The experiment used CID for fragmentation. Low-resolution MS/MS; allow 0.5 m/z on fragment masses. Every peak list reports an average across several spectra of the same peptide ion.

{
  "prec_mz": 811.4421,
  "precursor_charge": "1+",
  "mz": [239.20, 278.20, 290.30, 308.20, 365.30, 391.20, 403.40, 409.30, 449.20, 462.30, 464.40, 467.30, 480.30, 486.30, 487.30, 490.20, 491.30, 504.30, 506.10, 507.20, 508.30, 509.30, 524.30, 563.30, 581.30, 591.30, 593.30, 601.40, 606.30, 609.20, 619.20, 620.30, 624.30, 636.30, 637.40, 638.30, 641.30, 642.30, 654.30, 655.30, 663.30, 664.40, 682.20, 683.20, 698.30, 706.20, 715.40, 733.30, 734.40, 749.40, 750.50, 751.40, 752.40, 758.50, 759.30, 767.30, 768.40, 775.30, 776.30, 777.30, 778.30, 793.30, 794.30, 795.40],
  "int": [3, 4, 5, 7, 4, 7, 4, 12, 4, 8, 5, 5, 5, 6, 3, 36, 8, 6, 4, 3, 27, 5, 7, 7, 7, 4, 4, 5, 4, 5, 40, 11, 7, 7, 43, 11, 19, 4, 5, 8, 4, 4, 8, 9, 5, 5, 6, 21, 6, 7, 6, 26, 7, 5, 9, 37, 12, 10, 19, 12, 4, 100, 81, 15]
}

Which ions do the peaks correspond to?
ion	m/z
b4	409.30
b5-H2O	490.20
b5-H2O M+1	491.30
b5	508.30
b5 M+1	509.30
b6-H2O	619.20
b6-H2O M+1	620.30
b6	637.40
b6 M+1	638.30
y5	641.30
y5 M+1	642.30
prec-H2O	793.30

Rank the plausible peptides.
IGHTVER (confidence 99%)

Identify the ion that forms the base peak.
That peak, m/z 793.30, is prec-H2O: the whole peptide after loss of water.

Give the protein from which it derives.
Large ribosomal subunit protein uL30 (rpmD, P0AG51), residues 32 to 38.

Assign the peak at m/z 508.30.
m/z 508.30 represents b5, namely the first 5 residues (IGHTV), charge 1+.